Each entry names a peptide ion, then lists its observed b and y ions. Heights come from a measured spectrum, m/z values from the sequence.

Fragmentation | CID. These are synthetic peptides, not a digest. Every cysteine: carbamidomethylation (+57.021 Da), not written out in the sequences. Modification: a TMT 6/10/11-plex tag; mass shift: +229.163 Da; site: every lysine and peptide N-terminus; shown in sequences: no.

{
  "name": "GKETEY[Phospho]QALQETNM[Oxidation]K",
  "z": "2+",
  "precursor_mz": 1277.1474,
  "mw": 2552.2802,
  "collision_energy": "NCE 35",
  "peaks": [[376.276,16,"y1"],[523.311,4,"y2"],[554.797,1,"y7^2"],[637.354,12,"y3"],[644.450,32,"b2"],[723.358,1,"b8^2"],[738.402,38,"y4"],[773.492,62,"b3"],[775.860,2,"y10^2"],[779.900,4,"b9^2"],[867.444,24,"y5"],[874.540,20,"b4"],[890.905,6,"y12^2"],[908.450,5,"b11^2"],[955.426,7,"y13^2"],[995.503,39,"y6"],[1003.582,53,"b5"],[1015.995,5,"b13^2"],[1089.513,12,"b14^2"],[1108.587,38,"y7"],[1134.055,14,"y14^2"],[1179.624,76,"y8"],[1246.612,100,"b6"],[1307.683,8,"y9"],[1374.671,27,"b7"],[1445.708,38,"b8"],[1550.712,18,"y10"],[1558.792,43,"b9"],[1679.755,1,"y11"],[1686.850,45,"b10"],[1780.803,25,"y12"],[1815.893,37,"b11"],[1916.941,3,"b12"]]
}

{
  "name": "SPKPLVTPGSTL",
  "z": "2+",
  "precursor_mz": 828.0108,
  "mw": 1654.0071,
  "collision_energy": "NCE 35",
  "peaks": [[317.202,8,"b1"],[474.256,61,"y5"],[540.863,55,"b6^2"],[575.304,32,"y6"],[591.387,67,"b7^2"],[639.913,2,"b8^2"],[668.424,20,"b9^2"],[669.913,1,"y11^2"],[711.940,52,"b10^2"],[762.464,40,"b11^2"],[771.513,40,"b3"],[787.456,2,"y8"],[884.509,11,"y9"],[981.650,13,"b5"],[1080.718,57,"b6"],[1181.766,100,"b7"],[1338.819,13,"y11"]]
}

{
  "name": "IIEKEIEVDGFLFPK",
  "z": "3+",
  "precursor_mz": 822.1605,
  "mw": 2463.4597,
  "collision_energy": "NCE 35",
  "peaks": [[343.254,3,"b1"],[376.276,10,"y1"],[456.338,2,"b2"],[471.823,1,"b4^2"],[473.328,60,"y2"],[536.344,17,"b5^2"],[585.381,4,"b3"],[592.886,14,"b6^2"],[620.397,32,"y3"],[657.408,29,"b7^2"],[706.942,21,"b8^2"],[733.481,18,"y4"],[764.455,100,"b9^2"],[792.966,28,"b10^2"],[866.500,63,"b11^2"],[880.549,5,"y5"],[923.042,51,"b12^2"],[937.571,28,"y6"],[940.550,5,"y12^2"],[996.577,60,"b13^2"],[1005.072,3,"y13^2"],[1052.598,10,"y7"],[1061.614,9,"y14^2"],[1071.681,1,"b5"],[1151.666,6,"y8"],[1184.766,3,"b6"],[1280.709,4,"y9"],[1313.808,2,"b7"],[1393.793,2,"y10"],[1412.876,1,"b8"],[1527.903,1,"b9"],[1845.077,1,"b12"]]
}

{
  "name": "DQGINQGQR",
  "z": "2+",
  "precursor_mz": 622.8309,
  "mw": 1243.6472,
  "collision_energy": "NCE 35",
  "peaks": [[175.119,1,"y1"],[303.178,3,"y2"],[345.197,100,"b1"],[360.199,10,"y3"],[473.256,30,"b2"],[488.258,15,"y4"],[530.277,37,"b3"],[602.300,39,"y5"],[643.361,63,"b4"],[715.385,7,"y6"],[757.404,49,"b5"],[772.406,38,"y7"],[885.463,45,"b6"],[900.465,94,"y8"],[942.484,22,"b7"],[1070.543,34,"b8"]]
}

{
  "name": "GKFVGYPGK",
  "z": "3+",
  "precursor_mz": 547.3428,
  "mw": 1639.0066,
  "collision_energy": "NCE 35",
  "peaks": [[265.679,15,"y3^2"],[322.728,7,"b2^2"],[375.721,2,"y5^2"],[376.276,12,"y1"],[396.263,19,"b3^2"],[433.297,16,"y2"],[445.797,66,"b4^2"],[474.308,81,"b5^2"],[530.350,100,"y3"],[555.839,73,"b6^2"],[604.366,5,"b7^2"],[632.876,5,"b8^2"],[644.450,3,"b2"],[677.418,4,"y8^2"],[693.413,12,"y4"],[750.435,30,"y5"],[791.518,2,"b3"],[849.503,5,"y6"],[890.586,2,"b4"],[947.608,4,"b5"],[996.572,2,"y7"],[1110.671,8,"b6"]]
}

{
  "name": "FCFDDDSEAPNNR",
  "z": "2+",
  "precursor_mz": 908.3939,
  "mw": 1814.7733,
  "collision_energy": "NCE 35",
  "peaks": [[377.239,8,"b1"],[500.258,14,"y4"],[509.215,4,"y9^2"],[537.269,11,"b2"],[571.295,66,"y5"],[684.338,5,"b3"],[700.337,3,"y6"],[787.369,100,"y7"],[799.365,53,"b4"],[914.392,38,"b5"],[1017.423,38,"y9"],[1029.418,90,"b6"],[1116.451,7,"b7"],[1132.450,6,"y10"],[1245.493,41,"b8"],[1279.519,7,"y11"],[1316.530,27,"b9"],[1439.549,9,"y12"],[1527.626,2,"b11"],[1641.669,5,"b12"]]
}

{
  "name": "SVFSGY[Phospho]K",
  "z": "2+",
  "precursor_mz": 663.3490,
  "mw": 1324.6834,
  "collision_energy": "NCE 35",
  "peaks": [[317.202,39,"b1"],[376.276,20,"y1"],[382.183,1,"y4^2"],[416.271,72,"b2"],[455.717,1,"y5^2"],[505.251,1,"y6^2"],[563.339,61,"b3"],[619.305,10,"y2"],[650.371,19,"b4"],[676.327,31,"y3"],[707.393,6,"b5"],[763.359,76,"y4"],[910.427,100,"y5"],[950.422,13,"b6"],[1009.496,30,"y6"]]
}

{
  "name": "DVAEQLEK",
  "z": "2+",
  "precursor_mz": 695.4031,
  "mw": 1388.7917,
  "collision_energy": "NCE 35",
  "peaks": [[345.197,100,"b1"],[376.276,82,"y1"],[444.266,57,"b2"],[505.318,54,"y2"],[515.303,55,"b3"],[618.402,59,"y3"],[644.345,85,"b4"],[746.461,64,"y4"],[772.404,65,"b5"],[875.504,54,"y5"],[885.488,47,"b6"],[946.541,92,"y6"],[1014.531,79,"b7"],[1045.609,62,"y7"]]
}

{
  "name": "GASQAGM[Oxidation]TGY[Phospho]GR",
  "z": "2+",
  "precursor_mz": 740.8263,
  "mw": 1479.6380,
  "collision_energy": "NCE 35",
  "peaks": [[232.140,1,"y2"],[287.192,5,"b1"],[358.229,9,"b2"],[445.261,8,"b3"],[475.170,2,"y3"],[532.192,9,"y4"],[562.216,1,"y10^2"],[573.319,20,"b4"],[597.734,1,"y11^2"],[633.239,11,"y5"],[644.357,22,"b5"],[701.378,100,"b6"],[780.275,2,"y6"],[837.296,11,"y7"],[848.413,10,"b7"],[908.333,10,"y8"],[949.461,6,"b8"],[1006.482,3,"b9"],[1123.424,7,"y10"],[1194.461,2,"y11"],[1249.512,2,"b10"],[1306.534,4,"b11"]]
}

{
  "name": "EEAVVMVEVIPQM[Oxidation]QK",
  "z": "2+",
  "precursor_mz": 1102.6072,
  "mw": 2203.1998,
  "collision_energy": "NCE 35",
  "peaks": [[359.213,5,"b1"],[376.276,3,"y1"],[488.255,10,"b2"],[504.334,3,"y2"],[559.292,18,"b3"],[651.370,3,"y3"],[658.361,32,"b4"],[658.876,9,"y9^2"],[757.429,37,"b5"],[779.428,1,"y4"],[858.983,4,"y13^2"],[876.481,100,"y5"],[888.470,32,"b6"],[987.538,37,"b7"],[989.565,28,"y6"],[1116.581,28,"b8"],[1215.649,55,"b9"],[1217.676,29,"y8"],[1316.745,10,"y9"],[1328.733,59,"b10"],[1447.785,15,"y10"],[1546.853,7,"y11"],[1645.922,3,"y12"],[1716.959,2,"y13"]]
}

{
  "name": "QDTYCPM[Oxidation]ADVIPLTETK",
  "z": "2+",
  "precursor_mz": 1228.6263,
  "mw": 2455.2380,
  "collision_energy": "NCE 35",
  "peaks": [[358.229,2,"b1"],[376.276,3,"y1"],[473.256,17,"b2"],[477.323,11,"y2"],[574.303,5,"b3"],[606.366,6,"y3"],[707.414,8,"y4"],[737.367,12,"b4"],[780.431,1,"y12^2"],[897.397,31,"b5"],[917.551,100,"y6"],[1030.635,13,"y7"],[1129.703,25,"y8"],[1141.486,2,"b7"],[1212.523,4,"b8"],[1244.730,5,"y9"],[1315.767,6,"y10"],[1327.550,17,"b9"],[1426.618,10,"b10"],[1539.702,48,"b11"],[1559.855,21,"y12"],[1719.886,6,"y13"],[1749.839,3,"b13"],[1882.949,2,"y14"],[1979.929,2,"b15"],[1983.997,6,"y15"]]
}

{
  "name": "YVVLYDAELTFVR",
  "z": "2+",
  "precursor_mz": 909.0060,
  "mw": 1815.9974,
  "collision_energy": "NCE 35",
  "peaks": [[393.234,41,"b1"],[421.256,3,"y3"],[492.302,50,"b2"],[522.303,4,"y4"],[591.370,60,"b3"],[635.388,29,"y5"],[704.454,49,"b4"],[764.430,7,"y6"],[835.467,100,"y7"],[867.518,19,"b5"],[950.494,22,"y8"],[982.545,71,"b6"],[1053.582,13,"b7"],[1113.557,48,"y9"],[1182.624,26,"b8"],[1226.642,47,"y10"],[1295.708,8,"b9"],[1325.710,46,"y11"],[1396.756,4,"b10"],[1424.778,30,"y12"],[1642.893,3,"b12"]]
}